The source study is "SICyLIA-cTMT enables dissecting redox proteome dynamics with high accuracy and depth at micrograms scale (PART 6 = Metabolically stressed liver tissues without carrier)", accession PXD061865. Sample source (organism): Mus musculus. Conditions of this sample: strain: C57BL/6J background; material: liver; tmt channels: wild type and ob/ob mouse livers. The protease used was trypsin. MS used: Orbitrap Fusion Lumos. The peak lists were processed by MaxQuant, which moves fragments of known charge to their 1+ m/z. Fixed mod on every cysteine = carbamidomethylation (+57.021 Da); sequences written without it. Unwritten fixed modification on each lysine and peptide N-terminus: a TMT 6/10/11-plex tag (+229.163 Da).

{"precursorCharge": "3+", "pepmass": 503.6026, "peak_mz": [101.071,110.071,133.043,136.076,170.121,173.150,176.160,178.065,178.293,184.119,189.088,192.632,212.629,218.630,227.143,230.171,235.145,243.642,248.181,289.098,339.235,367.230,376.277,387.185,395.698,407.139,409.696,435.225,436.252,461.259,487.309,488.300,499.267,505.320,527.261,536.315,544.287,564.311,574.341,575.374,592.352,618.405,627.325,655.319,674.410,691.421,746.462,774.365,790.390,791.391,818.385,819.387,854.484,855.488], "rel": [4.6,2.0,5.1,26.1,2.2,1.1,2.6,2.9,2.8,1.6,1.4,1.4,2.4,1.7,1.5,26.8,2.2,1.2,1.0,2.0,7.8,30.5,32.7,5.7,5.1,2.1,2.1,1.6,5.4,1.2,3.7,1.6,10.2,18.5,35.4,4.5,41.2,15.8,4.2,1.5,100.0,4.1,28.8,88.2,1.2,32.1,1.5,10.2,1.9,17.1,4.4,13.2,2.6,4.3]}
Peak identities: 101.071: immonium Q, 110.071: immonium H, 133.043: immonium C(cam), 136.076: immonium Y, 184.119: b1++, 230.171: cleaved tag, 289.098: CQ internal, 339.235: a1, 367.230: b1, 376.277: y1, 409.696: b4++, 487.309: y2-H2O, 499.267: a2, 505.320: y2, 527.261: b2, 574.341: y3-H2O, 592.352: y3, 627.325: a3, 655.319: b3, 691.421: y4, 790.390: a4, 818.385: b4, 854.484: y5
Candidate peptides:
#1 HCQYVSEK | near certain
Formula: C60[13C]8H107N15[15N]2O19S
Calculated mass: 1507.7859 Da
Precursor mass error: +0.1 ppm
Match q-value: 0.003
Peptide ends: one end was not made by the enzyme
Order not shown by the fragments: none